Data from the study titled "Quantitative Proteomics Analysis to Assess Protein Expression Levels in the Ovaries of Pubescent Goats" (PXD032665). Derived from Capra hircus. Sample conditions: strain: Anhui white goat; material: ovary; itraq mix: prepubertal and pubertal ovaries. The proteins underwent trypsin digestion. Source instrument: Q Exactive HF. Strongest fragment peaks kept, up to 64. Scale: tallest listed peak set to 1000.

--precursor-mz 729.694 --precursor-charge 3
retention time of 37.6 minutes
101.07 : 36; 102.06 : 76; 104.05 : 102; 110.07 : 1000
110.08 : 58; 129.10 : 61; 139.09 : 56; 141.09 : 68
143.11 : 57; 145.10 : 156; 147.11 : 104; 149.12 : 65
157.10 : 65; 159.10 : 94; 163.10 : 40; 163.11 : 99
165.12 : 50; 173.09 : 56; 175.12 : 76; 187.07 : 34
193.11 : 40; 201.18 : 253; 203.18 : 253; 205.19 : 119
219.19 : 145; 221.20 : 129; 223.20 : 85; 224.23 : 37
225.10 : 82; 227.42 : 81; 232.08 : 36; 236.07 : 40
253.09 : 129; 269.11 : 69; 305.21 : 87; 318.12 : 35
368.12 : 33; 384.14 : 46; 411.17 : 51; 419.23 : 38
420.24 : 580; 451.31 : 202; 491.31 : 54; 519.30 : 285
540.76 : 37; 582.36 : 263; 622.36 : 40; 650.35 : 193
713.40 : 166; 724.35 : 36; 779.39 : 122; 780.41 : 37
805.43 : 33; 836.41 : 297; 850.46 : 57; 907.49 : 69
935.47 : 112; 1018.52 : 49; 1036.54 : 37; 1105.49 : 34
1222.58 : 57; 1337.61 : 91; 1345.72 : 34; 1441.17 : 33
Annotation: 451.31 [y1+ +K[+304.2054]]; 582.36 [y2+ +M]; 713.40 [y3+ +M]; 850.46 [y4+ +H]; 540.76 [y6++ +DD]; 420.24 [b1+ +[+304.2054]-D]; 519.30 [b2+ +V]; 650.35 [b3+ +M]; 779.39 [b4+ +E]; 836.41 [b5+ +G]; 935.47 [b6+ +V]; 1036.54 [b7+ +T]; 1222.58 [b9+ +AD]; 1337.61 [b10+ +D]; 1018.52 [b7-H2O+]; 491.31 [a2+]; 622.36 [a3+]; 907.49 [a6+]; 129.10 [internal GV-CO]; 157.10 [internal GV]; 173.09 [internal TA]; 187.07 [internal EG]; 225.10 [internal DH-CO]; 253.09 [internal DH]; 269.11 [internal HM]; 368.12 [internal DDH]; 384.14 [internal DHM]; 102.06 [imm. E]; 104.05 [imm. M]; 110.07 [imm. H]; 305.21 [intact tag]
Top hit: [+304.2054]-DVMEGVTADDHMMK[+304.2054] - confident, 99%
Mods: an iTRAQ 8-plex tag on the N-terminus and an iTRAQ 8-plex tag on K14 | Calculated mass: 2186.0631 Da | Matched intensity: 64% | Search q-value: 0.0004